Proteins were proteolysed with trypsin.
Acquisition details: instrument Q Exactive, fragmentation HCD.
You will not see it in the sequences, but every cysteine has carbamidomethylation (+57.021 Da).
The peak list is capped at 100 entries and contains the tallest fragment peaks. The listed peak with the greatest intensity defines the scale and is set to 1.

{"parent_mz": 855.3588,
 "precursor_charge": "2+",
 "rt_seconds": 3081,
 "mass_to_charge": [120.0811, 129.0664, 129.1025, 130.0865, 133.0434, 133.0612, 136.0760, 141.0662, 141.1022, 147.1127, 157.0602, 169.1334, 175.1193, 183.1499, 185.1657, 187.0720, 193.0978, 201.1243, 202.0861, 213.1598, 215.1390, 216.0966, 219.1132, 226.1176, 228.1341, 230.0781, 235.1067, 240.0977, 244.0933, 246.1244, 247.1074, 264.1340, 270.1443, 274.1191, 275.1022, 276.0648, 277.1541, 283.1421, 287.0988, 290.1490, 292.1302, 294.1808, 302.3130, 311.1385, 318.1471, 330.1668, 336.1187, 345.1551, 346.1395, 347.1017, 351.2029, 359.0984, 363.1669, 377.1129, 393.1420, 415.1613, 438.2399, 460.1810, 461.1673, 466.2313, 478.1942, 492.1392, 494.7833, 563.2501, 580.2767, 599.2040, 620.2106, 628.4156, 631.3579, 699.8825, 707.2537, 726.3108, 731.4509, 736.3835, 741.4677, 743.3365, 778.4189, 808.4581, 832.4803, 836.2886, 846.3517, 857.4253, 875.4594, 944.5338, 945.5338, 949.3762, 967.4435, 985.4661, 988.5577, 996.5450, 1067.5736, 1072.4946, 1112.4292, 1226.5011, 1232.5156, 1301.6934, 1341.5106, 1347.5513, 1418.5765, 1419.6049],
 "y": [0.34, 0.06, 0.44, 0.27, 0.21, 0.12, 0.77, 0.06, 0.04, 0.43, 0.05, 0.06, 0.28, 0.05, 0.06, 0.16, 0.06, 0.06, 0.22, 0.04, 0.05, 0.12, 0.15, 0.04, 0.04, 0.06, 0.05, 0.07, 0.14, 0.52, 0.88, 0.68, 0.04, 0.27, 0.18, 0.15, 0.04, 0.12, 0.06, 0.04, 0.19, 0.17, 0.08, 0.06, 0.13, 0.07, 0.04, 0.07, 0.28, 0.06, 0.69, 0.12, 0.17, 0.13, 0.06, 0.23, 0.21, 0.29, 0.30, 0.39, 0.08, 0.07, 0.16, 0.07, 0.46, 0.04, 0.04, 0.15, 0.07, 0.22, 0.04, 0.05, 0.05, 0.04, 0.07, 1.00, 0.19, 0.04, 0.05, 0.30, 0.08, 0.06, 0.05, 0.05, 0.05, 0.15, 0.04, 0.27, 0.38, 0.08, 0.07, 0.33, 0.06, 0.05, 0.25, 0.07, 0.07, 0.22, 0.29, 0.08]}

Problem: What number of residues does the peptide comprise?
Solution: It contains 14 residues.

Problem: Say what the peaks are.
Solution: 147.1127 y1 +K; 294.1808 y2 +F; 351.2029 y3 +G; 466.2313 y4 +D; 580.2767 y5 +N; 743.3365 y6 +Y; 985.4661 y8 +EI; 1072.4946 y9 +S; 1232.5156 y10 +C; 1347.5513 y11 +D; 1418.5765 y12 +A; 292.1302 b2 +QY; 363.1669 b3 +A; 478.1942 b4 +D; 129.1025 y1-H2O; 130.0865 y1-NH3; 277.1541 y2-NH3; 563.2501 y5-NH3; 726.3108 y6-NH3; 967.4435 y8-H2O; 274.1191 b2-H2O; 275.1022 b2-NH3; 345.1551 b3-H2O; 346.1395 b3-NH3; 460.1810 b4-H2O; 461.1673 b4-NH3; 620.2106 b5-H2O; 707.2537 b6-H2O; 836.2886 b7-H2O; 949.3762 b8-H2O; 1112.4292 b9-H2O; 1341.5106 b11-H2O; 264.1340 a2; 846.3517 prec-H2O²⁺; 187.0720 internal AD; 230.0781 internal ND; 235.1067 internal YA; 276.0648 internal DC; 287.0988 internal NDG; 330.1668 internal SEI; 347.1017 internal ADC; 377.1129 internal CSE; 393.1420 internal YND; 492.1392 internal DCSE; 120.0811 F immonium; 133.0434 C(cam) immonium; 136.0760 Y immonium

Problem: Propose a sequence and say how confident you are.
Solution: {"QYADCSEIYNDGFK": "99%"}

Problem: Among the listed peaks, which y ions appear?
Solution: y1, y2, y3, y4, y5, y6, y8, y9, y10, y11 and y12.

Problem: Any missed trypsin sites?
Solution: The peptide contains none.

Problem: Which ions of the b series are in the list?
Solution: b2, b3 and b4.